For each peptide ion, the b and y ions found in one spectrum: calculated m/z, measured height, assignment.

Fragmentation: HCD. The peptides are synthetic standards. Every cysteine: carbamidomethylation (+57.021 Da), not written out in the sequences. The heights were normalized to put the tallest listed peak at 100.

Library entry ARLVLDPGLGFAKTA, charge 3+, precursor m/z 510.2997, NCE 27
191.10 7 y(2)
269.16 3 y(5)^2
297.67 1 y(6)^2
319.20 10 y(3)
334.71 4 b(6)^2
354.21 5 y(7)^2
383.23 7 b(7)^2
390.23 14 y(4)
411.75 15 b(8)^2
431.25 36 y(9)^2
440.30 7 b(4)
468.29 9 b(9)^2
496.80 6 b(10)^2
537.30 15 y(5)
553.38 8 b(5)
594.32 76 y(6)
668.41 71 b(6)
707.41 9 y(7)
720.42 4 b(14)^2
729.43 2 y(14)^2
764.43 9 y(8)
822.48 100 b(8)
861.48 5 y(9)
935.57 4 b(9)
992.59 5 b(10)
1210.69 2 b(12)

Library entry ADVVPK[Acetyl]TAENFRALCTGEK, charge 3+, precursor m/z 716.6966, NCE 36
147.11 26 y(1)
187.07 28 b(2)
276.16 3 y(2)
286.14 96 b(3)
333.18 15 y(3)
385.21 3 b(4)
434.22 13 y(4)
594.26 14 y(5)
598.30 3 y(10)^2
698.34 11 y(12)^2
707.34 9 y(6)
748.86 33 y(13)^2
778.38 10 y(7)
833.91 40 y(14)^2
882.44 100 y(15)^2
931.98 4 y(16)^2
1081.55 8 y(9)
1195.59 11 y(10)
1324.63 15 y(11)
1395.67 21 y(12)
1496.72 40 y(13)
1666.82 7 y(14)

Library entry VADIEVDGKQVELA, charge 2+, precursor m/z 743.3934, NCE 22
171.11 7 b(2)
203.14 50 y(2)
286.14 27 b(3)
332.18 14 y(3)
399.22 18 b(4)
431.25 3 y(4)
528.27 43 b(5)
559.31 2 y(5)
577.81 17 b(11)^2
627.33 29 b(6)
642.33 100 b(12)^2
658.34 2 y(12)^2
687.40 2 y(6)
698.87 51 b(13)^2
742.36 13 b(7)
744.43 13 y(7)
799.38 3 b(8)
859.45 29 y(8)
927.48 7 b(9)
958.52 26 y(9)
1055.54 13 b(10)
1087.56 29 y(10)
1154.61 27 b(11)
1200.65 4 y(11)
1283.65 58 b(12)
1315.67 5 y(12)

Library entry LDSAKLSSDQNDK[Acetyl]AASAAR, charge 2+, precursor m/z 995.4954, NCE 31
175.12 4 y(1)
229.12 10 b(2)
246.16 3 y(2)
316.15 16 b(3)
317.19 4 y(3)
387.19 10 b(4)
404.23 14 y(4)
475.26 14 y(5)
515.28 16 b(5)
546.30 13 y(6)
628.37 35 b(6)
715.40 10 b(7)
716.40 28 y(7)
802.41 33 y(15)^2
831.43 8 y(8)
837.92 8 y(16)^2
881.44 33 y(17)^2
917.46 4 b(9)
938.95 5 y(18)^2
945.47 12 y(9)
1073.53 31 y(10)
1188.56 18 y(11)
1274.59 7 b(12)
1275.59 43 y(12)
1362.62 100 y(13)
1475.71 60 y(14)
1603.80 4 y(15)

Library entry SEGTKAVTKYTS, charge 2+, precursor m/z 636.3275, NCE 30
207.10 56 y(2)
217.08 67 b(2)
274.10 22 b(3)
370.16 11 y(3)
375.15 22 b(4)
449.26 11 y(8)^2
498.26 22 y(4)
528.29 44 y(10)^2
533.28 78 b(10)^2
574.28 33 b(6)
583.81 100 b(11)^2
592.81 33 y(11)^2
599.30 22 y(5)
673.35 44 b(7)
698.37 11 y(6)
769.41 33 y(7)
774.40 33 b(8)
897.50 22 y(8)
902.49 44 b(9)
1055.57 11 y(10)
1065.56 33 b(10)